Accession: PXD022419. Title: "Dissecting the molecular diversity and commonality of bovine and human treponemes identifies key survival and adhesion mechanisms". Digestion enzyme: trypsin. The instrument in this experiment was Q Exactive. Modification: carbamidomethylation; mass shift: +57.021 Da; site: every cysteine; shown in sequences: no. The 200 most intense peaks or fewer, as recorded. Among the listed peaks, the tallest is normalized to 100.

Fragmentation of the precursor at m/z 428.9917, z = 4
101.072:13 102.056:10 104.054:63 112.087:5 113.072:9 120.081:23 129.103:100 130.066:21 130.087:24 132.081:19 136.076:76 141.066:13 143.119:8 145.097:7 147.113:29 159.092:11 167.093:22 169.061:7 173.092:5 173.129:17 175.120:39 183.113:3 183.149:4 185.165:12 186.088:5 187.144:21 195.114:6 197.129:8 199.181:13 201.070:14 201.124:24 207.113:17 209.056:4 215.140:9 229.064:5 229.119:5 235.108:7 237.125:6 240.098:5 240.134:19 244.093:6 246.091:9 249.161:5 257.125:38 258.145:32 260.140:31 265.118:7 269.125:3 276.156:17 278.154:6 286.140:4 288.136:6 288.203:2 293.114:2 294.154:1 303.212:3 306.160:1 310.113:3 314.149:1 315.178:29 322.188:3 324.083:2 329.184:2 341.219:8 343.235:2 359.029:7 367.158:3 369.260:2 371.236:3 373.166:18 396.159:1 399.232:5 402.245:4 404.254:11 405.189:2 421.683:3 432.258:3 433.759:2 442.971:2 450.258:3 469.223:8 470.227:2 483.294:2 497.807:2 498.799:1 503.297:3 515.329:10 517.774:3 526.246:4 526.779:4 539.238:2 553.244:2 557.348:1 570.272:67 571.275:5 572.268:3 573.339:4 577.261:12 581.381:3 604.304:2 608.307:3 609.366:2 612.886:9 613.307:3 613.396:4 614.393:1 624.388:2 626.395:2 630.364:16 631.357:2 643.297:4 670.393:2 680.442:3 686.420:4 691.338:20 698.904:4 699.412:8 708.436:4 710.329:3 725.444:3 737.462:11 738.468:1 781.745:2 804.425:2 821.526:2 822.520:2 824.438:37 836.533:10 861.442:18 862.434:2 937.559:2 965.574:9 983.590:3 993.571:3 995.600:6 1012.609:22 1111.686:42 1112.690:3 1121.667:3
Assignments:
147.11 y1 +K
276.16 y2 +E
404.25 y3 +K
1012.61 y8
1111.69 y9 +V
371.24 y9+++
612.89 y10++ +I
670.39 y11++ +D
698.90 y12++ +G
246.09 b2 +MN
129.10 y1-H2O
130.09 y1-NH3
258.15 y2-H2O
130.07 y2-NH3++
995.60 y8-NH3
497.81 y8-H2O++
229.06 b2-NH3
244.09 int. AGD
286.14 int. GDI
369.26 int. VIR
102.06 immonium E
104.05 immonium M
112.09 immonium R-NH3
1112.69 y9 13C
Peptide call: MNAGDIVIREPIKEK (0.99)
Modifications: none
Chemical formula: C74H129N21O23S
Theoretical neutral mass: 1711.9291 Da
Cleavages seen: 9 of 14
Source protein: Tetratricopeptide repeat protein (FUT82_15070, A0A0B7GWD4)
Measured neutral mass: 1711.938 Da
Probably mixed in: ILSIGISGDEKR (3+, m/z 429.92): y1 175.12, y3 432.26, y5 604.30, y6 691.34, y7 804.43, y8 861.44